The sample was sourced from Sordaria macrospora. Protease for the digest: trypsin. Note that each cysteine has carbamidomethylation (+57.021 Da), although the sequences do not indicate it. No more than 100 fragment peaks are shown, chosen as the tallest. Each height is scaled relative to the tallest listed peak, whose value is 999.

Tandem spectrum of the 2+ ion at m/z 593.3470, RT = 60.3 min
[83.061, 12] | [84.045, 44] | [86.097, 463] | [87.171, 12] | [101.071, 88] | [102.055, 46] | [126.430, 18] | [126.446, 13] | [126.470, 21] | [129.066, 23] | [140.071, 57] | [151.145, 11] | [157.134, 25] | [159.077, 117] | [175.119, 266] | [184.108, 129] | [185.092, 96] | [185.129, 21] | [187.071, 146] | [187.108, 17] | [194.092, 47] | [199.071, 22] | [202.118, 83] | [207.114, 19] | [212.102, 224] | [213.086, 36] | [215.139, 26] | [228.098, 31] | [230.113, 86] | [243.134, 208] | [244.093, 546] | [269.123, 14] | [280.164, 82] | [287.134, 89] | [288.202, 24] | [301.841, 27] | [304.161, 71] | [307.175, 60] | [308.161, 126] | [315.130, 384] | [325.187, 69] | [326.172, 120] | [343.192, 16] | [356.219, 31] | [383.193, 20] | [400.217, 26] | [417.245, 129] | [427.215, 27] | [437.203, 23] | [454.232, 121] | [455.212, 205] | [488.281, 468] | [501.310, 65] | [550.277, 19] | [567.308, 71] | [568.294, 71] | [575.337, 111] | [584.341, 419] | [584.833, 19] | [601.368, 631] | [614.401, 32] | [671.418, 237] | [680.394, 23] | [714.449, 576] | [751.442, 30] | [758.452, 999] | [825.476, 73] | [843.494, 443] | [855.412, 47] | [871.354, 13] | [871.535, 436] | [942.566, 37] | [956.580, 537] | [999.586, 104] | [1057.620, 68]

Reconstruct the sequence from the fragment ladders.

Precursor m/z 593.3470 at 2+ works out to 1184.679 Da neutral mass.

y series, read from the C-terminus, starting from water plus a proton (19.018):
y1 175.119: +156.101 = R
y2 304.161: +129.042 = E
y3 417.245: +113.084 = L/I
y4 488.281: +71.036 = A
y5 601.368: +113.087 = L/I
y6 714.449: +113.081 = L/I
y7 843.494: +129.045 = E
y8 956.580: +113.086 = L/I
y9 1057.620: +101.040 = T
Last y -> MH+ (whole peptide): 128.07 = Q

Calculated mass 1184.676 Da; matched peptide QTLELLAIER. Telling L from I takes more than these masses.

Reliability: confident
Peaks accounted for:
601.368	y5
714.449	y6
956.580	y8
488.281	y4
86.097	imm L/I
843.494	y7
584.341	precursor-H2O++
175.119	y1
212.102	b2-H2O
243.134	internal-LE
455.212	b4-NH3
417.245	y3
454.232	b4-H2O
326.172	b3-NH3
287.134	y2-NH3
101.071	a1
230.113	b2
202.118	a2
825.476	y7-H2O
304.161	y2
567.308	b5-H2O
568.294	b5-NH3
325.187	b3-H2O
1057.620	y9
102.055	imm E
84.045	imm E-H2O
213.086	b2-NH3
356.219	internal-LEL
751.442	b7-H2O
400.217	y3-NH3
215.139	internal-TL
157.134	internal-LA-CO
680.394	b6-H2O
185.129	internal-LA
584.833	precursor-NH3++